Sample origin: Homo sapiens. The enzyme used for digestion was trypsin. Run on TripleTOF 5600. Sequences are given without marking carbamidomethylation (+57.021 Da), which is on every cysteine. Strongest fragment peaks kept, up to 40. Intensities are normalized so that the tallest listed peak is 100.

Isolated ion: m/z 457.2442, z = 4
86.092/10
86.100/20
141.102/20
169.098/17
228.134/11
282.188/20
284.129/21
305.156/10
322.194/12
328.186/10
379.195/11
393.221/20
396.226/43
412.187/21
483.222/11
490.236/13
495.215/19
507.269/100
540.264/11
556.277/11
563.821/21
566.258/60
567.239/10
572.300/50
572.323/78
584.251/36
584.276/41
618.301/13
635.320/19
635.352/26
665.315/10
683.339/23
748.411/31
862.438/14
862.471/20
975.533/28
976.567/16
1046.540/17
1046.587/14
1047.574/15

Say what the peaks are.
393.22: y3 +AFR
507.27: y4 +N
635.32: y5 +Q
748.41: y6 +L
862.44: y7 +N
975.53: y8 +L
1046.59: y9 +A
572.32: y10(2+) +P
169.10: b2 +AP
483.22: b5 +GEQ
584.28: b6 +T
683.34: b7 +V
305.16: y2-17
490.24: y4-17
618.30: y5-17
566.26: b6-18
567.24: b6-17
665.32: b7-18
141.10: a2
556.28: a6
228.13: internal LN
396.23: internal PALN
412.19: internal PGEQ

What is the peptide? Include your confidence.
APGEQTVPALNLQNAFR
ID confidence: secure

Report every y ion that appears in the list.
y3, y4, y5, y6, y7, y8, y9 and y10.